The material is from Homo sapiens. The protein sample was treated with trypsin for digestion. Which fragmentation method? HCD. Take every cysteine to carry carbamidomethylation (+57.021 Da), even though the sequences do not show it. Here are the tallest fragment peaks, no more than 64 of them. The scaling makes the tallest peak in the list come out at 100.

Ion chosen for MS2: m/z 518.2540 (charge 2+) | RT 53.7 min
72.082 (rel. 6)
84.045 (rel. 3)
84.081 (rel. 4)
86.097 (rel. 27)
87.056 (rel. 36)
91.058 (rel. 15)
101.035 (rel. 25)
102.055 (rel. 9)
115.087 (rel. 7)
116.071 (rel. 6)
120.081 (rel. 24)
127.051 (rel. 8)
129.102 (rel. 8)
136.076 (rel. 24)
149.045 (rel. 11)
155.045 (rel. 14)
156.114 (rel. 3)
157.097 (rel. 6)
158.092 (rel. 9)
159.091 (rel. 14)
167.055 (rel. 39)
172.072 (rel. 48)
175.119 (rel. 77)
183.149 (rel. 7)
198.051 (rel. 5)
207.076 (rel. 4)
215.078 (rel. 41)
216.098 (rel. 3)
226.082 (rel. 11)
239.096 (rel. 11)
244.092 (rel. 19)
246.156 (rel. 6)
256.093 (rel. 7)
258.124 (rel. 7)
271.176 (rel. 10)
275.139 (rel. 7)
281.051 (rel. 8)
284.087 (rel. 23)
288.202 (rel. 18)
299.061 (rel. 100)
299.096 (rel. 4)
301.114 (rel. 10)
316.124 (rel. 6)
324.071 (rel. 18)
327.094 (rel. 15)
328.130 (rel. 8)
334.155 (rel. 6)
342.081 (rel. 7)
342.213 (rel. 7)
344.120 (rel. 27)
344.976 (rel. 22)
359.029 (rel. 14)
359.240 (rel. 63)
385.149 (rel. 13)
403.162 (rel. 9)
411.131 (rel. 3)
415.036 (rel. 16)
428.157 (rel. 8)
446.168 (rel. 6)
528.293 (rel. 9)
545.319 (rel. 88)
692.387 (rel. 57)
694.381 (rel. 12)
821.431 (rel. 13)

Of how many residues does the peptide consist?
Its length is 8 residues.

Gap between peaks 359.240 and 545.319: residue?
The gap equals 186.079 and corresponds to tryptophan (W), which has a residue mass of 186.079.

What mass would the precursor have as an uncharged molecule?
Take the m/z, subtract 1.00728, multiply what remains by 2, and you get 1034.493 Da.

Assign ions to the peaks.
84.045 → imm(E-18)
86.097 → imm(L/I)
87.056 → imm(N)
101.035 → b1
102.055 → imm(E)
120.081 → imm(F)
158.092 → y1-17
159.091 → imm(W)
175.119 → y1
198.051 → b2-17
215.078 → b2
216.098 → NE-28 internal
226.082 → NE-18 internal
244.092 → NE internal
258.124 → WA internal
271.176 → y2-17
288.202 → y2
316.124 → a3
327.094 → b3-17
334.155 → FW internal
342.213 → y3-17
344.120 → b3
359.240 → y3
528.293 → y4-17
545.319 → y4
692.387 → y5
821.431 → y6

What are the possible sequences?
(carb)-GNEFWAIR
ID confidence: near certain

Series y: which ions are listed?
y1, y2, y3, y4, y5 and y6.

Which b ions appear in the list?
b1, b2 and b3.

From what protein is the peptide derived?
Stromelysin-2 (MMP10, P09238), residues 356 to 363.